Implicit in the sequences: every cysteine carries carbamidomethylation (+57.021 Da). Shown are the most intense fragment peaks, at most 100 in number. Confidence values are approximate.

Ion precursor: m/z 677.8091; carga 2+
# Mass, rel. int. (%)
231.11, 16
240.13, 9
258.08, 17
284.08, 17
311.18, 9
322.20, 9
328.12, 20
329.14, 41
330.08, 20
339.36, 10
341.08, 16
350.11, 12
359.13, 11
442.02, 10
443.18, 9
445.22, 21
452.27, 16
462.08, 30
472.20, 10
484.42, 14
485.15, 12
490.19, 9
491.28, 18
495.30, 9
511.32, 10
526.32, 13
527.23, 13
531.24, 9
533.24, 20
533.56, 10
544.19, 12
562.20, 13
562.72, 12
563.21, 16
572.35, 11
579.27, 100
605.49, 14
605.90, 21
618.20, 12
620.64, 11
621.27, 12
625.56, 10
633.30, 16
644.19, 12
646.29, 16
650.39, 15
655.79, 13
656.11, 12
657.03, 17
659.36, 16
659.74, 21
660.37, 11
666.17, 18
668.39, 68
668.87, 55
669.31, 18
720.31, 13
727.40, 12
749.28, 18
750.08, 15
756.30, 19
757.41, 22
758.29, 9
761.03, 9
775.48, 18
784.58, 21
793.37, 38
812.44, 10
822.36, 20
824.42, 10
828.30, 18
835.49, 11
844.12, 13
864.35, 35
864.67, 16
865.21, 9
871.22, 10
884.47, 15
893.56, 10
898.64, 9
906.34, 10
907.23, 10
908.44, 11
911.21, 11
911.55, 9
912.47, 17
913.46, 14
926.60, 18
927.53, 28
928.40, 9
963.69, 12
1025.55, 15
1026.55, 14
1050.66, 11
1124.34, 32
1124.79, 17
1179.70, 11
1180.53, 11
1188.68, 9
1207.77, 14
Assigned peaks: {"y4": 462.08, "y5 +A": 533.24, "y6 +L": 646.29, "y7 +F": 793.37, "y8 +A": 864.35, "y10 +ME": 1124.34, "b2 +TE": 231.11, "b4 +ME": 491.28, "b5 +A": 562.20, "b7 +FL": 822.36, "y3-H2O": 329.14, "b5-H2O": 544.19, "p-H2O^2+": 668.39}
Proposed sequence: TEMEAFLADEAK (confident)
PTMs: none
Elemental formula: C58H91N13O22S
Matched intensity: 22%
Bond coverage: 6 of 11
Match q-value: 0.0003
Protein: Peptidase M3A/M3B catalytic domain-containing protein (AB1Y20_004983, A0AB34J586)
Residues: 99-110
Taxon: Prymnesium parvum
Stretches of unproven order: T1-E2, M3-E4, D9-K12

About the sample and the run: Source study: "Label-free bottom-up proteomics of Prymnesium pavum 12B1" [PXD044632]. Biological source: Prymnesium parvum. Sample details: strain: 12B1; material: lyophilized cell pellet; extract: tryptic peptides (urea/SDS lysate). The peptides come from proteins digested with trypsin. Fragmentation: CID; instrument: Orbitrap Fusion. MS2 resolution: low (0.5 m/z tolerance).